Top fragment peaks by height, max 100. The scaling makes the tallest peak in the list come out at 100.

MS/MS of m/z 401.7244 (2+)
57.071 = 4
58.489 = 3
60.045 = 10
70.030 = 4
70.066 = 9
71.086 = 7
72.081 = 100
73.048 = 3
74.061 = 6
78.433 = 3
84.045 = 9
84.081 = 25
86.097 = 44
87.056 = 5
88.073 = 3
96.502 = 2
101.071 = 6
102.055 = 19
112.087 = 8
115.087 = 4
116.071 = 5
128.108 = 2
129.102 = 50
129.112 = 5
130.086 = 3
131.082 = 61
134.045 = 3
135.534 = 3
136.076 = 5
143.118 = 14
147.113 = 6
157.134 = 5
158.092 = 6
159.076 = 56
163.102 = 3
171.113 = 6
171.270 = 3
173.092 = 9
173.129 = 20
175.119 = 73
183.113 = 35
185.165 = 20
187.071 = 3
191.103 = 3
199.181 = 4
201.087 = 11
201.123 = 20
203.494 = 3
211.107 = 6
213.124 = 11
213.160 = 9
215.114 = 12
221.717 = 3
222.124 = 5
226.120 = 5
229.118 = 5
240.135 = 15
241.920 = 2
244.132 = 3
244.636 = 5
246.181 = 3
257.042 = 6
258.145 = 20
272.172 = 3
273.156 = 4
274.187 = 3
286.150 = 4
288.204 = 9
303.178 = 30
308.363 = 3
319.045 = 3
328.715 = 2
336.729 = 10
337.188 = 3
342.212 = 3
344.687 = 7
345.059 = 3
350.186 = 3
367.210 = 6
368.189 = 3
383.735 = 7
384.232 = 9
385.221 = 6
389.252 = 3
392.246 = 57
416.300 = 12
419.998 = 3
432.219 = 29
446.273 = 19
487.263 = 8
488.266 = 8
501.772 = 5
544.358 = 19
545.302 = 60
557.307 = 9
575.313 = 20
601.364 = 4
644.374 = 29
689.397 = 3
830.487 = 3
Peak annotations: 175.119 y1 | 303.178 y2 | 432.219 y3 | 545.302 y4 | 273.156 y4^2 | 644.374 y5 | 159.076 b2 | 258.145 b3 | 158.092 y1-NH3 | 286.150 y2-NH3 | 240.135 b3-H2O | 60.045 a1 | 131.082 a2 | 143.118 AV-CO internal | 171.113 AV internal | 185.165 VL-CO internal | 213.160 VL internal | 72.081 immonium V | 84.045 immonium E-H2O | 86.097 immonium L/I | 101.071 immonium Q | 102.055 immonium E | 112.087 immonium R-NH3 | 129.112 immonium R
Ranking:
* SAVLEQR (99%)
Modified residues: none
Formula: C33H59N11O12
Theoretical neutral mass: 801.4345 Da
Error: -0.3 ppm
Matched intensity: 52%
Bonds covered: 5 of 6
Observed mass: 801.434 Da

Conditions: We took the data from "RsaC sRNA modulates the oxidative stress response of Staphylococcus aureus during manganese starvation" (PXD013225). Origin (species): Staphylococcus aureus. Conditions of this sample: material: cytoplasmic proteins; method: label-free nanoLC-MS/MS. Proteolytic enzyme: trypsin.